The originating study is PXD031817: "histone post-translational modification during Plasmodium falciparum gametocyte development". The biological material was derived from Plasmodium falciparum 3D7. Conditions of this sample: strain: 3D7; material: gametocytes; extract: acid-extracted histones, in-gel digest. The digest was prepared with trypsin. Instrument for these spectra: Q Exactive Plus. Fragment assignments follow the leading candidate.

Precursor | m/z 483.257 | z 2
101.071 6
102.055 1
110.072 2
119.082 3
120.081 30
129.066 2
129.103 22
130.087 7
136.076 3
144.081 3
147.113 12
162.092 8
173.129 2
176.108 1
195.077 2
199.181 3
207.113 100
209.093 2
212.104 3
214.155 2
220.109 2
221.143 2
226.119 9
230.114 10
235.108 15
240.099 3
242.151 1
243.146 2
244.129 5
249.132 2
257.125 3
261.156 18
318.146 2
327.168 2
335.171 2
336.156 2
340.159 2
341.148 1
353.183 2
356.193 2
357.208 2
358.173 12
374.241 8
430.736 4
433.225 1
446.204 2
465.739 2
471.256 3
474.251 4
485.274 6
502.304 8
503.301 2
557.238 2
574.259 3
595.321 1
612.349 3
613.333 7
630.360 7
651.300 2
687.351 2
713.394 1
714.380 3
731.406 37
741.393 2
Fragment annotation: {"147.113": "y1+", "261.156": "y2+", "374.241": "y3+", "502.304": "y4+", "630.360": "y5+", "731.406": "y6+", "235.108": "b2+", "336.156": "b3+", "129.103": "y1-H2O+", "130.087": "y1-NH3+", "243.146": "y2-H2O+", "244.129": "y2-NH3+", "485.274": "y4-NH3+", "613.333": "y5-NH3+", "713.394": "y6-H2O+", "714.380": "y6-NH3+", "430.736": "y7-H2O++", "318.146": "b3-H2O+", "446.204": "b4-H2O+", "574.259": "b5-H2O+", "687.351": "b6-H2O+", "207.113": "a2+", "474.251": "prec-H2O++", "212.104": "int(TQ-H2O)", "214.155": "int(QI-CO)", "230.114": "int(TQ)", "242.151": "int(QI)", "257.125": "int(QQ)", "356.193": "int(QIN)", "358.173": "int(TQQ)", "471.256": "int(TQQI)", "101.071": "Imm-Q", "120.081": "Imm-F"}
ID: SFTQQINK
ID confidence: near certain
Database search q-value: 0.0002 | From protein: ATP synthase F0 subunit b-like protein, putative (PF3D7_1125100, Q8IIB2) | Species: Plasmodium falciparum